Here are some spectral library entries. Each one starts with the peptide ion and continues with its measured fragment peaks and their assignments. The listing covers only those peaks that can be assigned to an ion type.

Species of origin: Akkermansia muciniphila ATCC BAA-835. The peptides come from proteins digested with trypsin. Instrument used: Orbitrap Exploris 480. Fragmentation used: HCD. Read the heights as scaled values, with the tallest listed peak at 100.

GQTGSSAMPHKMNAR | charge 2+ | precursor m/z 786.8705
<pre>
159.08 : 7 (int. TG)
175.12 : 7 (y1)
186.09 : 18 (b2)
491.24 : 15 (y4)
619.34 : 11 (y5)
643.81 : 14 (y12^2)
694.33 : 34 (y13^2)
756.39 : 7 (y6)
777.87 : 20 (precursor-H2O^2)
778.37 : 25 (precursor-H2O^2 13C)
853.45 : 100 (y7)
984.49 : 24 (y8)
1055.53 : 15 (y9)
1142.55 : 16 (y10)
1229.59 : 9 (y11)
1286.61 : 17 (y12)
1387.66 : 17 (y13)
</pre>
Probability correct: 99%

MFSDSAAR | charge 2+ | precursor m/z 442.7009
<pre>
104.05 : 39 (imm. M)
112.09 : 13 (imm. R-NH3)
120.08 : 30 (imm. F)
175.12 : 20 (y1)
251.12 : 57 (a2)
404.23 : 29 (y4)
519.25 : 15 (y5)
606.28 : 100 (y6)
753.35 : 49 (y7)
</pre>
Probability correct: 99%

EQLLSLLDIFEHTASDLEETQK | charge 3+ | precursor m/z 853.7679
<pre>
102.06 : 34 (a1)
110.07 : 23 (imm. H)
120.08 : 30 (imm. F)
129.10 : 65 (y1-H2O)
173.13 : 20 (int. LS-CO)
201.12 : 21 (int. LS)
240.10 : 61 (b2-H2O)
258.11 : 65 (b2)
353.18 : 68 (b3-H2O)
371.19 : 36 (b3)
824.40 : 19 (y14^2)
881.92 : 22 (y15^2)
938.46 : 38 (y16^2)
949.47 : 17 (y8)
994.99 : 23 (y17^2)
995.49 : 37 (y17^2 13C)
1020.49 : 23 (y9)
1029.53 : 40 (y18-H2O^2)
1038.52 : 100 (y18^2)
1095.06 : 48 (y19^2)
1121.55 : 27 (y10)
1151.60 : 40 (y20^2)
1258.59 : 24 (y11)
1534.72 : 17 (y13)
</pre>
Probability correct: 99%